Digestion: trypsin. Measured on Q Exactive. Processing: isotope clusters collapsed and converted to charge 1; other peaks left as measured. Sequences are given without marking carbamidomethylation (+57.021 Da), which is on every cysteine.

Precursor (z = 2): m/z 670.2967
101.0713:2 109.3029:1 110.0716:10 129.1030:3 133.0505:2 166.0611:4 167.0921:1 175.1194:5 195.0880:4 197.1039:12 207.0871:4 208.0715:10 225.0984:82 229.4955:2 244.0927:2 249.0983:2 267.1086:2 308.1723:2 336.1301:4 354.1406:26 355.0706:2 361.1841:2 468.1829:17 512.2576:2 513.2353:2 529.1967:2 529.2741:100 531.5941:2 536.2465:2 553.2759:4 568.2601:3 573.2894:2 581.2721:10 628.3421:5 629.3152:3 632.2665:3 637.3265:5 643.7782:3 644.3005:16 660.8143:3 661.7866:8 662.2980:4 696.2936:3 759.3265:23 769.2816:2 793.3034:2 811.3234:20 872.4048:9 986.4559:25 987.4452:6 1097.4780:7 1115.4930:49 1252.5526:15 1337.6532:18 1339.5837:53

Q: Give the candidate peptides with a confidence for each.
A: SHENIDDPARAD
Estimated confidence: 99%

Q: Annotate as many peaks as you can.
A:
mz,ion
110.0716,imm H
197.1039,a2
207.0871,b2-H2O
225.0984,b2
244.0927,int(EN)
249.0983,int(HE-H2O)
267.1086,int(HE)
336.1301,b3-H2O
354.1406,b3
361.1841,y3
468.1829,b4
529.2741,y5
553.2759,a5
568.2601,b10 2+
581.2721,b5
644.3005,y6
661.7866,precursor-NH3 2+
696.2936,b6
759.3265,y7
793.3034,b7-H2O
811.3234,b7
872.4048,y8
986.4559,y9
1097.4780,y10-H2O
1115.4930,y10
1252.5526,y11
1339.5837,precursor

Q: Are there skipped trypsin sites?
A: The missed-cleavage count is 1, with no cut after R10.

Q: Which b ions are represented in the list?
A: b2, b3, b4, b5, b6, b7 and b10.

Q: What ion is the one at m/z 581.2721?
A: m/z 581.2721 is due to b5, that is, the first 5 residues (SHENI), charge 1+.